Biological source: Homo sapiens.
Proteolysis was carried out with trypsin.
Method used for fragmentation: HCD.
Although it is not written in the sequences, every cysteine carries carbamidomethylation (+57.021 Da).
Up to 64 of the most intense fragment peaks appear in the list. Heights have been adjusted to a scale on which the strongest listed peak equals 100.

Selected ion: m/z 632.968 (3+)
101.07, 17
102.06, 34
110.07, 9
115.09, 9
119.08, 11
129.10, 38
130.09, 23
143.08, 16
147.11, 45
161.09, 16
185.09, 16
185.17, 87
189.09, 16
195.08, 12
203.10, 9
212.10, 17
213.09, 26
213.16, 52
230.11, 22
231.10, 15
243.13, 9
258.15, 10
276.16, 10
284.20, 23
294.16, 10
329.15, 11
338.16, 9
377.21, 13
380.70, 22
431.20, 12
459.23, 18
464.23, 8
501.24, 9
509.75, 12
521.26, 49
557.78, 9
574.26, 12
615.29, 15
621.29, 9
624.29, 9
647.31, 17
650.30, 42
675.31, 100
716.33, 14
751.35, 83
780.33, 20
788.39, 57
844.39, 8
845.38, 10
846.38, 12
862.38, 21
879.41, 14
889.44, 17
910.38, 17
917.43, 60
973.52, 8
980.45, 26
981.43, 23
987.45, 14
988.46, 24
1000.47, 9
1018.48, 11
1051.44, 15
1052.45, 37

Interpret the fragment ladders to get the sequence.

From precursor m/z 632.968 and charge 3+, the neutral mass comes to 1895.882 Da.

y ions: C-terminus first, starting mass water plus a proton (19.018):
y1 147.11: +128.09 = K
y2 276.16: +129.05 = E
y3 377.21: +101.05 = T
y4 464.23: +87.02 = S
y5 521.26: +57.03 = G
y6 650.30: +129.04 = E
y7 751.35: +101.05 = T
y8 879.41: +128.06 = Q
y9 980.45: +101.04 = T
Step from the last y ion to MH+: 916.44 = an open gap

b ions, from the N-terminus, starting at a proton (1.007):
b2 189.09: +188.08 = possibly S + T (order not shown)
b4 459.23: +270.14 = possibly N + R (order not shown)
b6 675.31: +216.08 = possibly D + T, or E + S (order not shown)
b7 788.39: +113.08 = L/I
b8 917.43: +129.04 = E
b9 1018.48: +101.05 = T

Together the steps give (188.08 Da)(270.14 Da)(216.08 Da)LETQTEGSTEK, with each open stretch written as its mass. Mass does not tell L from I, so L stands for either.

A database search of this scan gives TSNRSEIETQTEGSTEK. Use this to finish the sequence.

The gap of 188.08 is TS, calculated 188.080.
The gap of 270.14 is NR, calculated 270.144.
The gap of 216.08 is SE, calculated 216.075.
Whole peptide: calculated 1895.871 Da, measured 1895.882.

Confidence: 0.99
Peaks accounted for: 101.07 is imm Q; 102.06 is imm E; 129.10 is y1-H2O; 130.09 is y1-NH3; 147.11 is y1; 161.09 is a2; 189.09 is b2; 203.10 is int(ET-CO); 212.10 is int(TQ-H2O); 213.09 is int(ET-H2O); 230.11 is int(TQ); 231.10 is int(ET); 243.13 is int(EI); 258.15 is y2-H2O; 276.16 is y2; 329.15 is b6-H2O(2+); 338.16 is b6(2+); 377.21 is y3; 431.20 is y8-H2O(2+); 459.23 is b4; 464.23 is y4; 509.75 is b9(2+); 521.26 is y5; 615.29 is b11-H2O(2+); 624.29 is b11(2+); 647.31 is a6; 650.30 is y6; 675.31 is b6; 751.35 is y7; 788.39 is b7; 862.38 is y8-NH3; 879.41 is y8; 889.44 is a8; 917.43 is b8; 980.45 is y9; 1000.47 is b9-H2O; 1018.48 is b9